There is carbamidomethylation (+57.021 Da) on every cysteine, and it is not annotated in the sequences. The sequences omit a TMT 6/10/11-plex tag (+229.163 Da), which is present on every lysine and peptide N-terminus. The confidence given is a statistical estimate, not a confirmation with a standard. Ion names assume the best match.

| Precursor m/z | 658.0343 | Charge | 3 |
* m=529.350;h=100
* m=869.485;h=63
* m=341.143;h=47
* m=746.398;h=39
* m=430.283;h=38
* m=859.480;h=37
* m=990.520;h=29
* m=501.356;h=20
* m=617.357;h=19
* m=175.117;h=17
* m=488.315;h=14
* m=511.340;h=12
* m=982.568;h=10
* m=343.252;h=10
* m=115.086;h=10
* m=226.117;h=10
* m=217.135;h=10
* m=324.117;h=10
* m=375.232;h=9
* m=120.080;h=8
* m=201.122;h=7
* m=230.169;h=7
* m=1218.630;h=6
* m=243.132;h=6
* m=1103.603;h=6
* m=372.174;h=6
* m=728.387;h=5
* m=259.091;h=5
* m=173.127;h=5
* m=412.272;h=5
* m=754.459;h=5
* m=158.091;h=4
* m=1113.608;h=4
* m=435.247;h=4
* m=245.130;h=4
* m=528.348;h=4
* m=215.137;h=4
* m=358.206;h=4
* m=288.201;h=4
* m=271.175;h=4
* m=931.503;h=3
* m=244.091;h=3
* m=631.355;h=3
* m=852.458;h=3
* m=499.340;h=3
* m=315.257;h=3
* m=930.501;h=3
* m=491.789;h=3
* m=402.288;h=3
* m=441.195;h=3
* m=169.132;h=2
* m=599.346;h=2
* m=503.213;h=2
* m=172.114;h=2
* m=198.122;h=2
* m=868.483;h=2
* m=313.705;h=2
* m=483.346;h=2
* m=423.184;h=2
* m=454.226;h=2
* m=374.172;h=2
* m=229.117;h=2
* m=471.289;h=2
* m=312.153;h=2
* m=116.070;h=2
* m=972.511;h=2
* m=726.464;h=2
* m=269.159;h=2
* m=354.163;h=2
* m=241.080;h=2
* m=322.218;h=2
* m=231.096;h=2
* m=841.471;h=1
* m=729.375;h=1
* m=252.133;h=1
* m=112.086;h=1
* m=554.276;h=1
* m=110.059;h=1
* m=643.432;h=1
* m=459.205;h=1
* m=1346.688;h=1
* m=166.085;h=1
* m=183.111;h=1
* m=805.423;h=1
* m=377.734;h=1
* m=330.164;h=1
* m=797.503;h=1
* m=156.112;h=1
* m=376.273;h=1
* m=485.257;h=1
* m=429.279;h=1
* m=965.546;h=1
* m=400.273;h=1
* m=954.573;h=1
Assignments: 112.09 = Imm-R-NH3; 158.09 = y_1-NH3; 173.13 = internal-LS-CO; 175.12 = y_1; 183.11 = internal-LS-H2O; 198.12 = internal-PQ-CO; 201.12 = internal-LS; 215.14 = internal-IE-CO; 217.14 = internal-LM-CO; 226.12 = internal-PQ; 229.12 = internal-DL; 230.17 = tag ion; 231.10 = internal-EE-CO; 241.08 = internal-EE-H2O; 243.13 = internal-IE; 244.09 = internal-QD; 245.13 = internal-LM; 259.09 = internal-EE; 271.18 = y_2-NH3; 288.20 = y_2; 312.15 = internal-ELS-H2O; 315.26 = a_1; 330.16 = internal-ELS; 341.14 = internal-PQD; 343.25 = b_1; 354.16 = internal-IEE-H2O; 358.21 = y_3-NH3; 372.17 = internal-IEE; 374.17 = internal-MIE; 375.23 = y_3; 402.29 = a_2; 412.27 = b_2-H2O; 430.28 = b_2; 454.23 = internal-PQDL; 459.21 = internal-EELS; 471.29 = y_4-NH3; 485.26 = internal-IEEL; 488.32 = y_4; 501.36 = a_3; 503.21 = internal-MIEE; 511.34 = b_3-H2O; 529.35 = b_3; 599.35 = y_5-H2O; 617.36 = y_5; 726.46 = a_5; 728.39 = y_6-H2O; 729.38 = y_6-NH3; 746.40 = y_6; 754.46 = b_5; 841.47 = y_7-H2O; 852.46 = b_6-NH3; 859.48 = y_7; 869.49 = b_6; 954.57 = a_7; 965.55 = b_7-NH3; 972.51 = y_8-H2O; 982.57 = b_7; 990.52 = y_8; 1103.60 = y_9; 1113.61 = b_8; 1218.63 = y_10; 1346.69 = y_11
Likeliest peptide: LSVPQDLMIEELSLR (high, 99%)
Mods: only the fixed ones | Error: -5.2 ppm | Bond coverage: 14 of 14 | Measured neutral mass: 1971.081 Da | Order not fixed by the main ion series: none

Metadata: Digestion enzyme: trypsin. MS2 fragmentation method: HCD.